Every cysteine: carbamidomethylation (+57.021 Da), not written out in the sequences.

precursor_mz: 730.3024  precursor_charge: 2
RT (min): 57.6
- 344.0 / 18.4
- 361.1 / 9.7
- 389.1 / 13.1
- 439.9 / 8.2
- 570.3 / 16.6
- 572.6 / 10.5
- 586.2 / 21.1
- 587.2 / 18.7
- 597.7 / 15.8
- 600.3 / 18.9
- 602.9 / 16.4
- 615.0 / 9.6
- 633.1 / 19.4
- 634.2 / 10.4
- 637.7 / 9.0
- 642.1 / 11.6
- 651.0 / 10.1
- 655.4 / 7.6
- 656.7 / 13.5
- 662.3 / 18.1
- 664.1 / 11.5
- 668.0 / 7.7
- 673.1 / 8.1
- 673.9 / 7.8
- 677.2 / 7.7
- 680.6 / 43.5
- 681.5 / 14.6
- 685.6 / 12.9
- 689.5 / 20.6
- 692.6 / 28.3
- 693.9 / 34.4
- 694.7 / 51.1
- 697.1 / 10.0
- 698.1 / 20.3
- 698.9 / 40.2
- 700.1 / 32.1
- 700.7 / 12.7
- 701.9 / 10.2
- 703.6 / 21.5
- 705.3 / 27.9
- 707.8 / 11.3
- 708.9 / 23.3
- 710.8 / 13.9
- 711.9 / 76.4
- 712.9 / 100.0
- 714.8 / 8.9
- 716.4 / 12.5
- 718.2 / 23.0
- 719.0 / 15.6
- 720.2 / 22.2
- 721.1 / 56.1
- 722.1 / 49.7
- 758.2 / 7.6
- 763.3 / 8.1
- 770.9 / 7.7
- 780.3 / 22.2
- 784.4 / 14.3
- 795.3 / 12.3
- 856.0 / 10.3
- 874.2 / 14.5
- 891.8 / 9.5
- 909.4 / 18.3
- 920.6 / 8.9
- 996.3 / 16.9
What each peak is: 389.1 y3 | 633.1 y5 | 634.2 y5 13C | 721.1 parent-H2O^2+ | 780.3 y6 | 909.4 y7 | 996.3 y8
Possible sequences:
1) M[Oxidation]SDNSEFEDLTR: almost certain, 99%
PTMs: oxidation on M1 | Calculated monoisotopic mass: 1458.5933 Da | Mass error: -2.1 ppm | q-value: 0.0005 | Precursor neutral mass: 1458.590 Da

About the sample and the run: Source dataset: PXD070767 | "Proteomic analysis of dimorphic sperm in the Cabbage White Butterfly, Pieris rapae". The specimen is from Pieris rapae rapae. Recorded for this sample: health: wild-caught adult male. Proteins were proteolysed with trypsin. Fragmentation: CID; instrument: Orbitrap Fusion Lumos. Fragments were measured at unit resolution, so match them within 0.5 m/z.